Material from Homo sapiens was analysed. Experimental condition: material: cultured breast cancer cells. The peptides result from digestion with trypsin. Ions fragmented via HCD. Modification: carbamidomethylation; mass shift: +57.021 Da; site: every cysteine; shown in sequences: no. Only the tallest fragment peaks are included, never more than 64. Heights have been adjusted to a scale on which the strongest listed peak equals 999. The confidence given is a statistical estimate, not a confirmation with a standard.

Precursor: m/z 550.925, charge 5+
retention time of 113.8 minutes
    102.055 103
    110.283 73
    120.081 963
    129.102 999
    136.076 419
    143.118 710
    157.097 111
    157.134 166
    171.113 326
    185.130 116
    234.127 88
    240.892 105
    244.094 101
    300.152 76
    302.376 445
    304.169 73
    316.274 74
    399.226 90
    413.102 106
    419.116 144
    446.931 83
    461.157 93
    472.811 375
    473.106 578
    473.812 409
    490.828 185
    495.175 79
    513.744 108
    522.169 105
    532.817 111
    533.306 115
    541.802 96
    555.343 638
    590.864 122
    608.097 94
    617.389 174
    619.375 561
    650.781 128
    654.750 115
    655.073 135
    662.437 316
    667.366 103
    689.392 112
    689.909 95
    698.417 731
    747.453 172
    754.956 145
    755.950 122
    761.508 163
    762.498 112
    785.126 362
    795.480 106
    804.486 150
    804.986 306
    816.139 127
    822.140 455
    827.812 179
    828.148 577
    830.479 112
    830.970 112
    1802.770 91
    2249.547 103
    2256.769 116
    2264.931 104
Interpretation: VGIENFELLKVLGTGAYGKVFLVRK [firm, 99%]
Mods: none | Calculated monoisotopic mass: 2749.5895 Da | Bond coverage: 14 of 24 | Neutral mass: 2749.589 Da | Stretches of unproven order: V1-G2, N5-E7, L8-K10, G18-K19, F21-K25
Peaks accounted for:
102.06	imm(E)
120.08	imm(F)
129.10	a2+
136.08	imm(Y)
143.12	int(GI-CO)
157.10	b2+
171.11	int(GI)
244.09	int(EN)
399.23	b4+
446.93	y12+++
473.81	y8++
555.34	y9++
590.86	y10++
619.38	y11++
654.75	y18+++
662.44	y5+
689.39	y13-H2O++
689.91	y13-NH3++
698.42	y13++
754.96	y14++
761.51	y6+
795.48	y15-H2O++
804.49	y15++
827.81	y22+++